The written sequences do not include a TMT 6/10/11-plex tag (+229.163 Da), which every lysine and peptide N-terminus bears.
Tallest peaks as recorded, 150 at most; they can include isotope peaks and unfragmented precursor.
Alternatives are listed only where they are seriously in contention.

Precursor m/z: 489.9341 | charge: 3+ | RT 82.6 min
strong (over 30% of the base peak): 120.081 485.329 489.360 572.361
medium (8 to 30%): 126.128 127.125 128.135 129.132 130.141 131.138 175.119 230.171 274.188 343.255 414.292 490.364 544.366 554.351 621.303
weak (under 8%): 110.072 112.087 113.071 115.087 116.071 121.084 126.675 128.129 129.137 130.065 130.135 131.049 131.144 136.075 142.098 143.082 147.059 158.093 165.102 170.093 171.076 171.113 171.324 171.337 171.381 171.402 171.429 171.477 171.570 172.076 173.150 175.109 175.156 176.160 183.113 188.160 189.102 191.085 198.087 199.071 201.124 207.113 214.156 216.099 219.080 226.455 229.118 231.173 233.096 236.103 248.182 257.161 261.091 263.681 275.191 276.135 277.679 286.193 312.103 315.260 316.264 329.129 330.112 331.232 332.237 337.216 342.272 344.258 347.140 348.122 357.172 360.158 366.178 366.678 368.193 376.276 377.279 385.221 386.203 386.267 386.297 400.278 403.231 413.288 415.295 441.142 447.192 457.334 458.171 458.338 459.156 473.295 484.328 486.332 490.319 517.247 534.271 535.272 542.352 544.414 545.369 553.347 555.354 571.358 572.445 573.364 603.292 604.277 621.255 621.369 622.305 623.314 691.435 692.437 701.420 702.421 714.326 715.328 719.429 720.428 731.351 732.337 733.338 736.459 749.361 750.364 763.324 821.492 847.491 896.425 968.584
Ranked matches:
1. LAASFQSMEVR - 99%
Modifications: only the fixed ones; Monoisotopic mass: 1466.7754 Da; Matched intensity: 79%; Residues the ladder does not order: none
Interpreted peaks: 120.08 is Imm-F, 572.36 is b4, 485.33 is b3, 414.29 is b2, 554.35 is b4-H2O, 621.30 is y5, 274.19 is y2, 129.13 is reporter, 230.17 is whole tag, 131.14 is reporter, 130.14 is reporter, 175.12 is y1, 128.14 is reporter, 343.26 is b1, 126.13 is reporter, 127.13 is reporter, 544.37 is a4, 732.34 is y6-NH3, 403.23 is y3, 158.09 is y1-NH3, 573.36 is b4 isotope, 534.27 is y4, 315.26 is a1, 749.36 is y6, 257.16 is y2-NH3, 121.08 is Imm-F isotope, 191.09 is int(SM-CO), 555.35 is b4-H2O isotope, 486.33 is b3 isotope, 143.08 is int(AA), 219.08 is int(SM), 457.33 is a3, 691.44 is a5, 330.11 is int(SME-H2O), 348.12 is int(SME), 622.31 is y5 isotope, 261.09 is int(ME), 415.30 is b2 isotope, 386.30 is a2, 731.35 is y6-H2O, 733.34 is y6-NH3 isotope, 719.43 is b5, 385.22 is y3-H2O, 275.19 is y2 isotope, 701.42 is b5-H2O, 386.20 is y3-NH3, 344.26 is b1 isotope, 201.12 is int(EV-CO), 130.14 is reporter, 545.37 is a4 isotope, 112.09 is Imm-R-NH3, 198.09 is int(QS-H2O), 750.36 is y6 isotope, 692.44 is a5 isotope, 276.14 is int(FQ), 115.09 is int(AA-CO), 329.13 is int(QSM-H2O), 603.29 is y5-H2O, 366.18 is y6-H2O++, 604.28 is y5-NH3, 229.12 is int(EV), 517.25 is y4-NH3, 896.43 is y7, 128.13 is reporter, 231.17 is whole tag isotope, 366.68 is y6-H2O++ isotope, 233.10 is int(ME-CO), 535.27 is y4 isotope, 129.14 is reporter, 458.34 is a3 isotope, 216.10 is int(QS), 360.16 is int(MEV), 347.14 is int(QSM), 316.26 is a1 isotope, 702.42 is b5-H2O isotope, 131.14 is reporter, 847.49 is b6, 623.31 is y5 2nd isotope, 447.19 is int(SMEV), 720.43 is b5 isotope

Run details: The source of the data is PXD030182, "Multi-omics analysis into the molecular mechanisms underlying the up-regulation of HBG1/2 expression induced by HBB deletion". Organism: Homo sapiens. Sample details: strain: HUDEP2; material: cells; mixed conditions: wild type and HBB knockout. The peptides come from proteins digested with trypsin. Measured on LTQ Orbitrap (HCD).